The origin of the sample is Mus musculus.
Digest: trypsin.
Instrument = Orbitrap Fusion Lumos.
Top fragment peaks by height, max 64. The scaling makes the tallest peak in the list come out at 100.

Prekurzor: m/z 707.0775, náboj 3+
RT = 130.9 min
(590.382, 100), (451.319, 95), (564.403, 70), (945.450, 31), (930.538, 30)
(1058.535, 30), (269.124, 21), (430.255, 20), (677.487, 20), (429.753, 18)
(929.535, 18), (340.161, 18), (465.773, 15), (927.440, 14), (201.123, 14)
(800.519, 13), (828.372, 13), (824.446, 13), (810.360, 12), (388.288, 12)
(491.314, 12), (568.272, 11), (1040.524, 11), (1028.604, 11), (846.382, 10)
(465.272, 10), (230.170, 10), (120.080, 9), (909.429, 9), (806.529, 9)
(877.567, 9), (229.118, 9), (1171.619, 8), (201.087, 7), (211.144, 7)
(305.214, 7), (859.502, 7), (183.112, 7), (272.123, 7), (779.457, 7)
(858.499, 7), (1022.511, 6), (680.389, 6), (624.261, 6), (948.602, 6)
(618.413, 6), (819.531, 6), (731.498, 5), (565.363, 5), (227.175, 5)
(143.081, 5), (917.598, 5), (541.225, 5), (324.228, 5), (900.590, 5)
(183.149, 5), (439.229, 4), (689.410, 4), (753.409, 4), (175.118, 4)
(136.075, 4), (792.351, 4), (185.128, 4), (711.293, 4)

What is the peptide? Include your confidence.
EVGDGTTSVVIIAAELLK[TMTpro], 0.99

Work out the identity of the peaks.
143.081 (int. AA), 185.128 (int. IA), 201.087 (int. AE), 201.123 (a(2)+), 227.175 (int. II), 229.118 (b(2)+), 272.123 (int. VGD), 305.214 (whole tag), 451.319 (y(1)+), 541.225 (b(6)-H2O+), 564.403 (y(2)+), 677.487 (y(3)+), 806.529 (y(4)+), 828.372 (b(9)-H2O+), 846.382 (b(9)+), 877.567 (y(5)+), 927.440 (b(10)-H2O+), 945.450 (b(10)+), 948.602 (y(6)+), 1040.524 (b(11)-H2O+), 1058.535 (b(11)+), 1171.619 (b(12)+)

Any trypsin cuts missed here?
No.